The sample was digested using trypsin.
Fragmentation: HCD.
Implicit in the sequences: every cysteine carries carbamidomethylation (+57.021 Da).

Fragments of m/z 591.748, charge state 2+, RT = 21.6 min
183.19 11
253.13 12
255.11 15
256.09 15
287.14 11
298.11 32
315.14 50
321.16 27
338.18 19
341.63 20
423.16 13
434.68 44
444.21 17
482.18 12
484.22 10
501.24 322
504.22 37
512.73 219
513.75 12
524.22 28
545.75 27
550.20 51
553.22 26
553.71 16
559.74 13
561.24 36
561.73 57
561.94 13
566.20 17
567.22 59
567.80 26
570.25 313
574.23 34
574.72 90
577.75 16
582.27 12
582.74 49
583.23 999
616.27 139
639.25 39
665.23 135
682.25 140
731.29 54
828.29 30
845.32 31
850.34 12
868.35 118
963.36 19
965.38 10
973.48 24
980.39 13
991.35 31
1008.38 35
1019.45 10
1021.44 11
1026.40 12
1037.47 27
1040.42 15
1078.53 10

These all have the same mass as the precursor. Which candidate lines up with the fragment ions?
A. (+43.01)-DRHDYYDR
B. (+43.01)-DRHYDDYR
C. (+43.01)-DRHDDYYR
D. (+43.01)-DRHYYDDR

Pick C, (+43.01)-DRHDDYYR. Matches (b and y ions) = 8 for A, 9 for B, 14 for C and 6 for D.

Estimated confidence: 99%
Fragment assignments:
- y_2 +YR, 338.18
- y_3 +Y, 501.24
- y_4 +D, 616.27
- y_5 +D, 731.29
- y_6 +H, 868.35
- y_6(2+), 434.68
- y_7(2+) +R, 512.73
- b_2 +(+43.01)-DR, 315.14
- b_4 +HD, 567.22
- b_5 +D, 682.25
- b_5(2+), 341.63
- b_6 +Y, 845.32
- b_6(2+), 423.16
- b_7 +Y, 1008.38
- y_2-NH3, 321.16
- y_3-NH3, 484.22
- y_6-H2O, 850.34
- y_7-NH3(2+), 504.22
- b_2-NH3, 298.11
- b_4-NH3, 550.20
- b_5-NH3, 665.23
- b_6-NH3, 828.29
- b_7-NH3, 991.35
- a_2, 287.14
- a_7, 980.39
- prec-H2O(2+), 582.74
- prec-NH3(2+), 583.23
- internal RHDD, 524.22